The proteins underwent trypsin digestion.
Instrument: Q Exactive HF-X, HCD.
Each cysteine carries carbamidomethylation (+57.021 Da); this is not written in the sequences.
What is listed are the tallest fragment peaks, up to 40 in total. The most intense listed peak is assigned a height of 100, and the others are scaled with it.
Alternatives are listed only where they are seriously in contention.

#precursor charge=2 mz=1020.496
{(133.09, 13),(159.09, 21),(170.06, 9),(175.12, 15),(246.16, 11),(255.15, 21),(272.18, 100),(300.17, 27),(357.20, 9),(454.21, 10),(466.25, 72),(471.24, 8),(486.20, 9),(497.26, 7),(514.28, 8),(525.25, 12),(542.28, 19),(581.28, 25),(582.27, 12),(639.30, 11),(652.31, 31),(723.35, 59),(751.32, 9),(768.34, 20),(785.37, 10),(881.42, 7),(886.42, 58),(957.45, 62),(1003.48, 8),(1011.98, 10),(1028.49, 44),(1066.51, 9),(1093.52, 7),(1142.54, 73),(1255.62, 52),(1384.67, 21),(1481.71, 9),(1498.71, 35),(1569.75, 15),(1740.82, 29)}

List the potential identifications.
WIGNANELNAAYAADGYAR
Match confidence: very strong, 99%

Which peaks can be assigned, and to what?
175.12 -> y1, 246.16 -> y2, 466.25 -> y4, 581.28 -> y5, 652.31 -> y6, 723.35 -> y7, 886.42 -> y8, 957.45 -> y9, 1028.49 -> y10, 1142.54 -> y11, 1255.62 -> y12, 1384.67 -> y13, 1498.71 -> y14, 1569.75 -> y15, 1740.82 -> y17, 300.17 -> b2, 357.20 -> b3, 471.24 -> b4, 542.28 -> b5, 785.37 -> b7, 454.21 -> b4-NH3, 525.25 -> b5-NH3, 639.30 -> b6-NH3, 768.34 -> b7-NH3, 881.42 -> b8-NH3, 1066.51 -> b10-NH3, 272.18 -> a2, 514.28 -> a5, 1011.98 -> precursor-NH3++, 159.09 -> immonium W

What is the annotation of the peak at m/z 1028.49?
At m/z 1028.49 the ion is y10, which denotes the last 10 residues (AAYAADGYAR), charge 1+.